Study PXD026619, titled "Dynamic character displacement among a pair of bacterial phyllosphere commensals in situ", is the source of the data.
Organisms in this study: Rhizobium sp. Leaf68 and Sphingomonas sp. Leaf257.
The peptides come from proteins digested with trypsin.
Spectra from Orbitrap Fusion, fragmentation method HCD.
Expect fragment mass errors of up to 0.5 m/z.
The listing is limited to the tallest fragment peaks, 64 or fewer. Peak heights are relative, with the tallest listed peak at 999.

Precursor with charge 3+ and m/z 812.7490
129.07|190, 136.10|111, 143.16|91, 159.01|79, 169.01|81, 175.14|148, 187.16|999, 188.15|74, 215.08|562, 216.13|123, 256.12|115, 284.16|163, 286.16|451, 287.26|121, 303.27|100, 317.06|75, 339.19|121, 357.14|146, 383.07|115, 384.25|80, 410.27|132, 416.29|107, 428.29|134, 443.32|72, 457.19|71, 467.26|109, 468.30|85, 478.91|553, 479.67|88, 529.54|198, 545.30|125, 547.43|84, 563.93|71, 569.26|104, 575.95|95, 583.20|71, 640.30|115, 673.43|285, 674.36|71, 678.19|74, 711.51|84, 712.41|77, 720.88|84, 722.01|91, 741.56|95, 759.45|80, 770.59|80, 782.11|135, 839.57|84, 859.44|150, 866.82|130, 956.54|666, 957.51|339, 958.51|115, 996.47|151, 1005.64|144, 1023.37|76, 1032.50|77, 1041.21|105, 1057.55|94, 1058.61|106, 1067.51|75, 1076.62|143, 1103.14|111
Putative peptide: TLAAAGGYKYPASQTPWQEIQR (confidence 99%)
Modified residues: none
Formula: C110H166N30O33
Calculated monoisotopic mass: 2435.2234 Da
Precursor mass error: +0.7 ppm
Matched intensity: 61%
Ion assignments:
129.07|190 (none), 136.10|111 (immonium Y), 143.16|91 (none), 159.01|79 (immonium W), 169.01|81 (none), 175.14|148 (y1), 187.16|999 (a2), 188.15|74 (none), 215.08|562 (b2), 216.13|123 (none), 256.12|115 (none), 284.16|163 (none), 286.16|451 (b3), 287.26|121 (none), 303.27|100 (y2), 317.06|75 (none), 339.19|121 (b4-H2O), 357.14|146 (b4), 383.07|115 (none), 384.25|80 (none), 410.27|132 (b5-H2O), 416.29|107 (y3), 428.29|134 (b5), 443.32|72 (none), 457.19|71 (a6), 467.26|109 (b6-H2O), 468.30|85 (none), 478.91|553 (y7++), 479.67|88 (none), 529.54|198 (none), 545.30|125 (y4), 547.43|84 (b11++), 563.93|71 (none), 569.26|104 (none), 575.95|95 (none), 583.20|71 (none), 640.30|115 (none), 673.43|285 (y5), 674.36|71 (y5 iso1), 678.19|74 (none), 711.51|84 (none), 712.41|77 (none), 720.88|84 (y12++), 722.01|91 (none), 741.56|95 (none), 759.45|80 (none), 770.59|80 (none), 782.11|135 (none), 839.57|84 (none), 859.44|150 (y6), 866.82|130 (none), 956.54|666 (y7), 957.51|339 (y7 iso1), 958.51|115 (none), 996.47|151 (b10), 1005.64|144 (none), 1023.37|76 (none), 1032.50|77 (none), 1041.21|105 (none), 1057.55|94 (y8), 1058.61|106 (b20-H2O++), 1067.51|75 (none), 1076.62|143 (none), 1103.14|111 (none)